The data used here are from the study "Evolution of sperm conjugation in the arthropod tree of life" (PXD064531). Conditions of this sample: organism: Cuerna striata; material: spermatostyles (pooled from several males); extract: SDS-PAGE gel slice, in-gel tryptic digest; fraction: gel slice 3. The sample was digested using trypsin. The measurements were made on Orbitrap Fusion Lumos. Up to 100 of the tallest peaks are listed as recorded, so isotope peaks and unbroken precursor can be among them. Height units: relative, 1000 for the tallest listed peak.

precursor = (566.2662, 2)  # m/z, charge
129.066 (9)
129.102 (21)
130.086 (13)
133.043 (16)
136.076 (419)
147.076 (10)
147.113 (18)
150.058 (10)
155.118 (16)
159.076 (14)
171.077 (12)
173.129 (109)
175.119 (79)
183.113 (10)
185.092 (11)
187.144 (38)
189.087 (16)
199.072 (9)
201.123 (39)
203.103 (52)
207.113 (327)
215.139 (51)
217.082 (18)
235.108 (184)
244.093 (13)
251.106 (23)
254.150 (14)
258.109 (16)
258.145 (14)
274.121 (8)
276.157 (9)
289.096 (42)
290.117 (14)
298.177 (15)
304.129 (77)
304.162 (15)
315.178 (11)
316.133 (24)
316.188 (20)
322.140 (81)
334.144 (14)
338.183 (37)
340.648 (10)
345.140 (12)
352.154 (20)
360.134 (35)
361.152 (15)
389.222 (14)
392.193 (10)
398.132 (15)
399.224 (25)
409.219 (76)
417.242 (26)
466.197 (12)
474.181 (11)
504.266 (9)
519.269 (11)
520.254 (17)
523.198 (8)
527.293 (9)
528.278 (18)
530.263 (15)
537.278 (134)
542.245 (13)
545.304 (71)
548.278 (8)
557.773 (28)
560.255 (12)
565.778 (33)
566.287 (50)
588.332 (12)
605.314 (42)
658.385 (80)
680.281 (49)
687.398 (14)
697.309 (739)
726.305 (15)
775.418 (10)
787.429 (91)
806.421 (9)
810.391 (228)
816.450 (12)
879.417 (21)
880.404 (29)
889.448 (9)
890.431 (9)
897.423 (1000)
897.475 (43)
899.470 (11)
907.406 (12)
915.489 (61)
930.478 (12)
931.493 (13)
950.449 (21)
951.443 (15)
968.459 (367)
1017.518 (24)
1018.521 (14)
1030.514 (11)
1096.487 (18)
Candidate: YASIC[+57.0215]QAYR, 99%
Modified residues: carbamidomethylation on C5 | Elemental formula: C49H74N14O15S | Theoretical neutral mass: 1130.5179 Da | Precursor mass error: -0.0 ppm | Share of listed intensity explained: 74% | Protein: Fructose-bisphosphate aldolase (g.28722, A0A1B6FL84)
Explained peaks:
133.043,immonium C(cam)
136.076,immonium Y
159.076,internal-AS
173.129,internal-SI-CO
175.119,y1
183.113,internal-SI-H2O
201.123,internal-SI
207.113,a2
235.108,b2
274.121,internal-IC[+57.0215]
289.096,internal-C[+57.0215]Q
304.129,b3-H2O
322.140,b3
338.183,y2
340.648,y5-NH3++
360.134,internal-C[+57.0215]QA
361.152,internal-SIC[+57.0215]
392.193,y3-NH3
409.219,y3
519.269,y4-H2O
520.254,y4-NH3
523.198,internal-C[+57.0215]QAY
537.278,y4
680.281,y5-NH3
697.309,y5
810.391,y6
879.417,y7-H2O
880.404,y7-NH3
897.423,y7
950.449,y8-H2O
968.459,y8